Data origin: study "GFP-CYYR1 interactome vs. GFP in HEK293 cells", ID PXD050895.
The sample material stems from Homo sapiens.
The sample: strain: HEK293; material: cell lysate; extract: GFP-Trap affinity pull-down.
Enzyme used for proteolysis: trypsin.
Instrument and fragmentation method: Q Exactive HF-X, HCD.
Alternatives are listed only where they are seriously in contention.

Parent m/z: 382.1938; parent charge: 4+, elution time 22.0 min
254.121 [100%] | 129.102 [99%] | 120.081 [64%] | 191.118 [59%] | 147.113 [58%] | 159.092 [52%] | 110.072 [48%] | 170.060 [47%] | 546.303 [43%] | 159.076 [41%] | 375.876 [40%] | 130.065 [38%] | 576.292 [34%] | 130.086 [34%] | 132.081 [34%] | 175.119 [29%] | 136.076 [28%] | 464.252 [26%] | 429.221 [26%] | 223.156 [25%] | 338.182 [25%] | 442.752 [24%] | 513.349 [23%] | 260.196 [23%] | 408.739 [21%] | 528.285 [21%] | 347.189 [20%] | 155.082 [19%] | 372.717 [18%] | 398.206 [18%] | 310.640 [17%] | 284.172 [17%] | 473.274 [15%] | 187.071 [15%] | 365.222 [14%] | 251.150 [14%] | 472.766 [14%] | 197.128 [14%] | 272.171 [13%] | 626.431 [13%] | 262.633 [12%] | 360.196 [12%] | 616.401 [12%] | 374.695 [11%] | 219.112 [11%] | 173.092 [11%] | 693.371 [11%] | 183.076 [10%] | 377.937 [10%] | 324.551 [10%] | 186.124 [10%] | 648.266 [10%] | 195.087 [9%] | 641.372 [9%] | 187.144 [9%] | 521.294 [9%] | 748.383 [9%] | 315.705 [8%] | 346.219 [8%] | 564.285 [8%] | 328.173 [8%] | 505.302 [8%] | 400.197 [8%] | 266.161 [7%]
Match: WFHGHLSGKEAEK, probability 90%
Theoretical neutral mass: 1524.7474 Da | Mass error: -0.8 ppm | Backbone bonds with an ion: 4 of 12 | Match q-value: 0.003 | Taxon: Homo sapiens | Neutral mass: 1524.746 Da | Residues the ladder does not order: W1-F2, H3-L6, S7-E10, A11-E12
Identified fragments:
* 147.113 = y(1)
* 347.189 = y(3)
* 748.383 = y(7)
* 374.695 = y(7)^2+
* 398.206 = y(11)^3+
* 129.102 = y(1)-18
* 130.086 = y(1)-17
* 377.937 = parent-17^4+
* 338.182 = int HLS
* 110.072 = immonium H
* 120.081 = immonium F
* 159.092 = immonium W